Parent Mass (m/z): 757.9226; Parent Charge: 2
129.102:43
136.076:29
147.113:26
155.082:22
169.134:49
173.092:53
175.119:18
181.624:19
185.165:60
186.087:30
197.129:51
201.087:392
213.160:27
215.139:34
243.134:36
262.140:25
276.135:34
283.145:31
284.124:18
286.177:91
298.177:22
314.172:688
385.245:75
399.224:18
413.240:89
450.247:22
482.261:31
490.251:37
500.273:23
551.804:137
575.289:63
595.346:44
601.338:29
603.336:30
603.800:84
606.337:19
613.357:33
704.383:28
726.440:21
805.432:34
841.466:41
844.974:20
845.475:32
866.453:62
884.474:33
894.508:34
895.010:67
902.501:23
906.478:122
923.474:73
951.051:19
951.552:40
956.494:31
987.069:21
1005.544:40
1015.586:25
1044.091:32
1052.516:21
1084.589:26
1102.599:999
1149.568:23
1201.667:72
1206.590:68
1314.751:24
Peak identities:
y1 +K 147.113
y2 +D 262.140
y4 +LD 490.251
y5 +I 603.336
y6 +T 704.383
y7 +T 805.432
y8 +T 906.478
y9 +V 1005.544
y10 +P 1102.599
y10++ 551.804
y11 +V 1201.667
y11++ 601.338
y12 +I 1314.751
b2 +AE 201.087
b3 +I 314.172
b4 +V 413.240
y1-H2O 129.102
y10-H2O 1084.589
a2 173.092
a3 286.177
a4 385.245
int. VP-CO 169.134
int. IV-CO 185.165
int. VP 197.129
int. IV 213.160
int. TI 215.139
int. EI 243.134
int. PVT 298.177
int. PVTT 399.224
int. PVTTT 500.273
int. PVTTTI 613.357
Best hit: AEIVPVTTTILDDK - 99%
Formula: C67H115N15O24; Share of listed intensity explained: 75%
Likely co-fragmented peptide: FYGPEGPYGVFAGR [z=2] - y1 175.119, y4 450.247, y6 606.337, y8 866.453, y9 923.474, y10 1052.516, y11 1149.568, y12 1206.590

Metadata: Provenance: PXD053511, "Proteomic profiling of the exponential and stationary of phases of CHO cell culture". The biological source of the sample is Cricetulus griseus. Cells treated briefly with cycloheximide, pelleted, RIPA lysis with sonication, semi-automated SP3 tryptic digestion; nano-LC C18 (50 cm PepMap) 140 min gradient, Orbitrap Eclipse positive-mode DDA with HCD, Orbitrap MS2. Digest: trypsin. How were the spectra acquired? On Orbitrap Eclipse, using HCD.